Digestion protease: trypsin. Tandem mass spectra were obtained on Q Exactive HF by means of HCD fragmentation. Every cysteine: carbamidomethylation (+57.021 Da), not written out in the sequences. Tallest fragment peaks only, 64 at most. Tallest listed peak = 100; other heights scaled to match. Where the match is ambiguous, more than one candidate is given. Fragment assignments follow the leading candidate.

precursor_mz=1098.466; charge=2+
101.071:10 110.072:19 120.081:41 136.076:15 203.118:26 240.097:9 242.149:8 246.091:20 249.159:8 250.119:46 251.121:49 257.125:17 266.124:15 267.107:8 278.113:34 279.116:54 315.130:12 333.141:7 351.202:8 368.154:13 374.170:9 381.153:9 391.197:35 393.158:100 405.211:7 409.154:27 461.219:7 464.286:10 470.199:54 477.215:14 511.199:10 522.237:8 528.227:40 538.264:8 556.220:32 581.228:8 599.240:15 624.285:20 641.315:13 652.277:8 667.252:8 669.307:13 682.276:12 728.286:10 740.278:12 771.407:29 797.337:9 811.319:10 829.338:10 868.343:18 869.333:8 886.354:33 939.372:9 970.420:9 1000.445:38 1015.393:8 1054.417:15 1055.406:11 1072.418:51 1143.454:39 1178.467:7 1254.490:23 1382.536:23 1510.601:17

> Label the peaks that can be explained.
| m/z | ion |
|---|---|
| 333.141 | y(3) +QDA |
| 470.199 | y(4) +H |
| 599.240 | y(5) +E |
| 728.286 | y(6) +E |
| 829.338 | y(7) +T |
| 886.354 | y(8) +G |
| 1015.393 | y(9) +E |
| 1072.418 | y(10) +G |
| 1143.454 | y(11) +A |
| 279.116 | b(2) +FM |
| 393.158 | b(3) +N |
| 556.220 | b(4) +Y |
| 669.307 | b(5) +L |
| 315.130 | y(3)-H2O |
| 581.228 | y(5)-H2O |
| 811.319 | y(7)-H2O |
| 868.343 | y(8)-H2O |
| 869.333 | y(8)-NH3 |
| 1054.417 | y(10)-H2O |
| 1254.490 | y(12)-NH3 |
| 1382.536 | y(13)-NH3 |
| 1510.601 | y(14)-NH3 |
| 652.277 | b(5)-NH3 |
| 251.121 | a(2) |
| 528.227 | a(4) |
| 641.315 | a(5) |
| 242.149 | internal-LQ |
| 246.091 | internal-MN |
| 250.119 | internal-NY-CO |
| 257.125 | internal-QQ |
| 266.124 | internal-HQ |
| 267.107 | internal-EH |
| 278.113 | internal-NY |
| 381.153 | internal-HQD |
| 391.197 | internal-NYL |
| 405.211 | internal-YLQ |
| 409.154 | internal-MNY |
| 522.237 | internal-MNYL |
| 101.071 | imm(Q) |
| 110.072 | imm(H) |
| 120.081 | imm(F) |
| 136.076 | imm(Y) |

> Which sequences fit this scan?
FMNYLQQQAGEGTEEHQDA
Conf.: 0.99
Other contenders: none

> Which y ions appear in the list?
y3, y4, y5, y6, y7, y8, y9, y10 and y11.

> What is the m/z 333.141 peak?
The ion observed at m/z 333.141 is y(3). It represents the last 3 residues (QDA), charge 1+.

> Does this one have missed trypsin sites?
No.